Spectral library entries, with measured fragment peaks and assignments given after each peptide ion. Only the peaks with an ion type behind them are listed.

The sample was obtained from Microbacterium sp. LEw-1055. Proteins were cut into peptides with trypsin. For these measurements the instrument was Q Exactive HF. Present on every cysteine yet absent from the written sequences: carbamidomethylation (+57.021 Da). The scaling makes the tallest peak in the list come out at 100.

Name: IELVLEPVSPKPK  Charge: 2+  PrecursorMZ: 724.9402
| 129.1025 | 15 | (y1-H2O)
| 185.0928 | 2 | (internal SP)
| 185.1647 | 19 | (internal LV-CO)
| 197.1270 | 3 | (internal PV)
| 213.1596 | 14 | (internal LV)
| 215.1387 | 35 | (a2)
| 226.1551 | 36 | (y2-H2O)
| 243.1337 | 100 | (b2)
| 244.1649 | 18 | (y2)
| 313.1867 | 12 | (internal SPK)
| 326.2438 | 2 | (internal LVL)
| 342.2004 | 10 | (internal ELV)
| 356.2179 | 45 | (b3)
| 372.2607 | 2 | (y3)
| 427.2905 | 3 | (a4)
| 455.2865 | 11 | (b4)
| 469.3103 | 15 | (y4)
| 509.3055 | 8 | (internal PVSPK)
| 556.3431 | 7 | (y5)
| 752.4670 | 44 | (y7)
| 863.4990 | 3 | (y8-H2O)
| 881.5090 | 13 | (y8)
| 994.5929 | 22 | (y9)
| 1206.7458 | 7 | (y11)
Probability correct: 99%